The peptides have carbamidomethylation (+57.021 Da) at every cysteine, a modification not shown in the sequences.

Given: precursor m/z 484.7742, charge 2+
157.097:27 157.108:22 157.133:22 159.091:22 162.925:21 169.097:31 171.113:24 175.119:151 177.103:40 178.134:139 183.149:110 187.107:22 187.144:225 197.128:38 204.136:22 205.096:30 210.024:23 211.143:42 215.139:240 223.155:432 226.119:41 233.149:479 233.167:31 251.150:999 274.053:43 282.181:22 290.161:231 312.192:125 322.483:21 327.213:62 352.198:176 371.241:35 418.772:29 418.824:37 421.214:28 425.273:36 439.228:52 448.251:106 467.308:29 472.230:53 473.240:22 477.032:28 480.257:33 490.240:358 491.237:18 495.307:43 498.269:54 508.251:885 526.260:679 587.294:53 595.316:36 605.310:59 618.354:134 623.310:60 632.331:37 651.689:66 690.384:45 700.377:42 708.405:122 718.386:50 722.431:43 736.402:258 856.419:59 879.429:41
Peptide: HLTSSPLTL (confidence 0.50) or HLTSSPITL (confidence 0.50)
Fragment annotation (first sequence): 183.149 [int(PL-28)], 211.143 [int(PL)], 215.139 [y2-18], 223.155 [a2], 233.149 [y2], 251.150 [b2], 312.192 [int(PLT)], 352.198 [b3], 421.214 [b4-18], 425.273 [y4-18], 439.228 [b4], 498.269 [a5], 508.251 [b5-18], 526.260 [b5], 595.316 [a6], 605.310 [b6-18], 623.310 [b6], 700.377 [y7-18], 708.405 [a7], 718.386 [y7], 736.402 [b7]

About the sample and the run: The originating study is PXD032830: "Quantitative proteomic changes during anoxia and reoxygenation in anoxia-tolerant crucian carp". The protease here was trypsin. Acquisition was done on Q Exactive.